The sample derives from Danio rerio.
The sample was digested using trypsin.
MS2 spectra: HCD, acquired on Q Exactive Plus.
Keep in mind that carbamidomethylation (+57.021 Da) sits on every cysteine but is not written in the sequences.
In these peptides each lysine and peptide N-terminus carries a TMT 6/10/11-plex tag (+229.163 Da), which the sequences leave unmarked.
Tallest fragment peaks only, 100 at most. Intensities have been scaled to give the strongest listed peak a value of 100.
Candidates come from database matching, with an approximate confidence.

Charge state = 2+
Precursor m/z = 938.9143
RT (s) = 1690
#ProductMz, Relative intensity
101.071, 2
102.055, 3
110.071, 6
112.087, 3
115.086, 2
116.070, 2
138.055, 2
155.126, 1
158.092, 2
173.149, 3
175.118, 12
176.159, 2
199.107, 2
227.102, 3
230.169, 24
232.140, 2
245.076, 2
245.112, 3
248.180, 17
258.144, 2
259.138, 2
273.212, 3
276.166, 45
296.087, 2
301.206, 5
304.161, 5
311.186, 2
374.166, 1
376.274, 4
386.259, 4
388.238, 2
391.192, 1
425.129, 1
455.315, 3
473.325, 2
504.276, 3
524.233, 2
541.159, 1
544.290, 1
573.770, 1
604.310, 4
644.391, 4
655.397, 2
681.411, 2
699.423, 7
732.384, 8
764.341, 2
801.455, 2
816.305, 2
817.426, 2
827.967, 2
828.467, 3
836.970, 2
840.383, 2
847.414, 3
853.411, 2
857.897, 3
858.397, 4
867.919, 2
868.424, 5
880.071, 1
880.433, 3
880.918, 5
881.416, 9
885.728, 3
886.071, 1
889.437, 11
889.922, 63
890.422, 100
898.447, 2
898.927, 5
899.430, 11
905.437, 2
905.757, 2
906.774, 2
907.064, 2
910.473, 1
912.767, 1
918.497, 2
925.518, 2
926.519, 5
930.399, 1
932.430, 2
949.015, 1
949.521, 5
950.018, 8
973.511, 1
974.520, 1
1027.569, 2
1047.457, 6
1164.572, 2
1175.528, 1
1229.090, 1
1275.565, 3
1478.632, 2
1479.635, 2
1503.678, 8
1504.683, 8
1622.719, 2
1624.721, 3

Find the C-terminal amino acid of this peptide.
Arginine, written R.

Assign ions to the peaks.
y1 +R = 175.118; y2 +T = 276.166; y3 +D = 391.192; y4 +L = 504.276; y6 +VE = 732.384; y7 +D = 847.414; b1 +A = 301.206; b2 +S = 388.238; b4 +SE = 604.310; b5 +C = 764.341; y1-NH3 = 158.092; y2-NH3 = 259.138; y3-NH3 = 374.166; y10-H3PO4 = 1175.528; y13-H3PO4 = 1478.632; b7-H3PO4 = 932.430; b8-H3PO4 = 1047.457; b10-H3PO4 = 1275.565; b12-H3PO4 = 1503.678; a1 = 273.212; precursor-H3PO4²⁺ = 889.922; precursor-NH3²⁺ = 930.399; imm(E) = 102.055; imm(R-NH3) = 112.087; tag ion = 230.169; precursor-H3PO4²⁺+i = 890.422; y13-H3PO4+i = 1479.635; b12-H3PO4+i = 1504.683

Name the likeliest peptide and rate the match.
* ASSECVS(+79.97)DVELDTR (very high)

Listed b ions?
b1, b2, b4 and b5.